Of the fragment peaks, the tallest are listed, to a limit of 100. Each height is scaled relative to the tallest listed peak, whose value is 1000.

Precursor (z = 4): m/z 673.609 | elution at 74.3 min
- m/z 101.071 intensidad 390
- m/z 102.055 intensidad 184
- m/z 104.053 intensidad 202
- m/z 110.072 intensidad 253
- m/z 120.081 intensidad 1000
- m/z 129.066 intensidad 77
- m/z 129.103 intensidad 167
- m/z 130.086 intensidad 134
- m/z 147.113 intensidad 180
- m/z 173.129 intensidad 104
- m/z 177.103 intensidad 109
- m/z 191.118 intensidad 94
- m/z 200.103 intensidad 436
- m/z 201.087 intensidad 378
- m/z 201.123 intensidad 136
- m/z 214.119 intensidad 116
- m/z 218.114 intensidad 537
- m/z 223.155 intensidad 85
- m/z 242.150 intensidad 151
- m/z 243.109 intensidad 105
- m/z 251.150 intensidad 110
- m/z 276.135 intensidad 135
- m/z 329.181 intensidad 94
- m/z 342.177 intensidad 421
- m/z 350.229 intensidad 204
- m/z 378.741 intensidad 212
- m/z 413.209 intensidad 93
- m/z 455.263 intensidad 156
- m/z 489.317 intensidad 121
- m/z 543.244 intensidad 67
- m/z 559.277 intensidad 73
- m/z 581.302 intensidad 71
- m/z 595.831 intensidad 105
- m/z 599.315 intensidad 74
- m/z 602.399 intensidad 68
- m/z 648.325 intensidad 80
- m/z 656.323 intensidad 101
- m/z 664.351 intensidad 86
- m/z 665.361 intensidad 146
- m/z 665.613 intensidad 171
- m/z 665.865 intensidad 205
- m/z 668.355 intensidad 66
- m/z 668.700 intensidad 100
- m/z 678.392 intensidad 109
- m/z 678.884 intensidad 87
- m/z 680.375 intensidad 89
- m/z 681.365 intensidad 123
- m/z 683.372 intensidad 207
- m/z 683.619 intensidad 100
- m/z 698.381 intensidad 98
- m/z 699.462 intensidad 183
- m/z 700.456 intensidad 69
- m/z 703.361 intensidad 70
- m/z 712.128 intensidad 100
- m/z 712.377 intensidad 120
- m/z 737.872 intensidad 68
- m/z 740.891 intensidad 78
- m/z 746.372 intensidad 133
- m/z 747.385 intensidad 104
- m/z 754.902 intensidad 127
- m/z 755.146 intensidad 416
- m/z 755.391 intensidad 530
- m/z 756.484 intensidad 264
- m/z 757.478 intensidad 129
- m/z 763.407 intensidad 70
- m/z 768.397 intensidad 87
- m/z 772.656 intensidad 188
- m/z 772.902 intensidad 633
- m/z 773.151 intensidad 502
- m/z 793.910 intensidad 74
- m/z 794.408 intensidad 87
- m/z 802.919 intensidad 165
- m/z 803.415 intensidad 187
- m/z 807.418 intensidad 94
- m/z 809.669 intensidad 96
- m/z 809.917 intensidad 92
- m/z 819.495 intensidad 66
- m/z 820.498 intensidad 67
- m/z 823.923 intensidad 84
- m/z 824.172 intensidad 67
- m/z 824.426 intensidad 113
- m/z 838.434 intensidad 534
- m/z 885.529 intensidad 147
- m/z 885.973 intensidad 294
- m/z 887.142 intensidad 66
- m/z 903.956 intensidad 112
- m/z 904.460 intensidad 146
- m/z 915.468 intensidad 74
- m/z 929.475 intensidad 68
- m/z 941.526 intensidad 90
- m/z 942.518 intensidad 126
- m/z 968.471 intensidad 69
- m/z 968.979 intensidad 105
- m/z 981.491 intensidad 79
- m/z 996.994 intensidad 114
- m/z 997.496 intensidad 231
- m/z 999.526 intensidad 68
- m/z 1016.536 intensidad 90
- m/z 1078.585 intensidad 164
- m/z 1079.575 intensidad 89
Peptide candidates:
1. SPVLARCTLHPNDSLAMEGPLSRVK - confident
Elemental formula: C115H195N35O35S2
Share of listed intensity explained: 29%
Backbone bonds with an ion: 12 of 24
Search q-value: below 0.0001
Protein: Lethal(2) giant larvae protein homolog 1 (Llgl1, Q80Y17)
Position in protein: 629-653
What each peak is:
b16^2	838.434
y7	756.484
imm. H	110.072
b19^2 iso1	997.496
y7^2	378.741
y6^2	350.229
imm. M	104.053
y22^3	803.415
imm. E	102.055
y6	699.462
y1	147.113
y1-18	129.103
b15^2	802.919
b10	1078.585
y8	885.529
b17^2 iso1	904.460
y1-17	130.086
b14^2	746.372
y4	489.317
b19^2	996.994
b17^2	903.956
b18^2 iso1	968.979
y15^2	807.418
b9	941.526
b15-17^2	794.408
b15-18^2	793.910
b18^2	968.471
y9-17	999.526
y5	602.399
b14-17^2	737.872

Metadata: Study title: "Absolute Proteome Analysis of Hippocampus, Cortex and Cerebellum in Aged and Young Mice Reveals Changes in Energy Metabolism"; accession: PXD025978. The sample is from Mus musculus. Sample details: strain: C57BL/10J; extract: SDS lysate, MED FASP LysC and trypsin digest. Peptides were generated by digestion with trypsin. Data were collected with HCD fragmentation on Q Exactive HF.